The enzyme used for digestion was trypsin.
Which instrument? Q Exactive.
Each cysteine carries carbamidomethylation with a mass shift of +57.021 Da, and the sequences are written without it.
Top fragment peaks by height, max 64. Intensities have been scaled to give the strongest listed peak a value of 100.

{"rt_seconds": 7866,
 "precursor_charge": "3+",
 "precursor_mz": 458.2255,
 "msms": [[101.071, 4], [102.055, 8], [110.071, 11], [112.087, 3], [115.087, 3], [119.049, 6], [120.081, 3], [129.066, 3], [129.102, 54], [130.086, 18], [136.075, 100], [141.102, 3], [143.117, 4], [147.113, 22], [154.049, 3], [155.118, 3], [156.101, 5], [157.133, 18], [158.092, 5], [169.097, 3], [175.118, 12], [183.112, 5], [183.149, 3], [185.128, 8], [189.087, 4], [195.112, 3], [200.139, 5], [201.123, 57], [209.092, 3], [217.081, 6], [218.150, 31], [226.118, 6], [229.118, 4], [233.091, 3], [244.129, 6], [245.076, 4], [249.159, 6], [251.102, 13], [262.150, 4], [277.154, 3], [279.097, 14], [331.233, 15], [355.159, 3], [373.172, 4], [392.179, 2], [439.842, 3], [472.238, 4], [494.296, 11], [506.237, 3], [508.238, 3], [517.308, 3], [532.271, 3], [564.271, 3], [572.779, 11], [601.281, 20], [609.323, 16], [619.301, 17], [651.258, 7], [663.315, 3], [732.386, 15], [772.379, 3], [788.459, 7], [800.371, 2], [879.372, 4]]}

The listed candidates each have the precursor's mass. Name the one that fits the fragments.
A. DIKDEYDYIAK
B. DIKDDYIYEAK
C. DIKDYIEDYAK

DIKDEYDYIAK, option A. Totals of matched b and y ions: 11 for A, 5 for B and 5 for C.

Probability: 99%
Identified fragments: {"imm. Y": 136.08, "a2": 201.12, "y1-H2O": 129.10, "y2": 218.15, "y1": 147.11, "b5": 601.28, "int IA-CO": 157.13, "y1-NH3": 130.09, "y5": 609.32, "y3": 331.23, "int YD": 279.10, "int YD-CO": 251.10, "y9^2+": 572.78, "y4": 494.30, "int IA": 185.13, "imm. E": 102.06, "int KD": 244.13, "int DE-CO": 217.08, "int YI-CO": 249.16, "y2-H2O": 200.14, "int DE": 245.08, "b4": 472.24, "b7": 879.37, "int KDE": 373.17, "b2": 229.12, "int YI": 277.15, "int KDE-H2O": 355.16, "y6": 772.38, "y9-NH3^2+": 564.27, "int DYI": 392.18}